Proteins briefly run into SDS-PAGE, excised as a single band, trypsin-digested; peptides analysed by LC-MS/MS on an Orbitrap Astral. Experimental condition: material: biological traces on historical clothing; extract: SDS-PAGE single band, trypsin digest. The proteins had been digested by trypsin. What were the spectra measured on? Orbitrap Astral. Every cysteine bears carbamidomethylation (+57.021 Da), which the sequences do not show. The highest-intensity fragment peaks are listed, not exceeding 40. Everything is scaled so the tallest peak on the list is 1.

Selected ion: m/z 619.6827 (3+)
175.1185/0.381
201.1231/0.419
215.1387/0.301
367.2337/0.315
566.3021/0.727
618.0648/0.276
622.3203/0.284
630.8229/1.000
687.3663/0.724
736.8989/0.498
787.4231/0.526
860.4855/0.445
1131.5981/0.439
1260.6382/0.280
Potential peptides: {"LGLTVIEGDVEISKLDR": "90%"}
Molecular formula: C81H141N21O28 | Calculated mass: 1856.0255 Da | Precursor mass error: +0.4 ppm | Intensity explained: 92% | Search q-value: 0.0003 | Order not shown by the fragments: L1-L3, G8-V10, E11-D16
Interpreted peaks:
175.1185/0.381 [y1]
201.1231/0.419 [int. TV]
215.1387/0.301 [int. LT]
367.2337/0.315 [b4-18]
566.3021/0.727 [y10^2]
618.0648/0.276 [unassigned]
622.3203/0.284 [unassigned]
630.8229/1.000 [y11^2]
687.3663/0.724 [y12^2]
736.8989/0.498 [y13^2]
787.4231/0.526 [y14^2]
860.4855/0.445 [y7]
1131.5981/0.439 [y10]
1260.6382/0.280 [y11]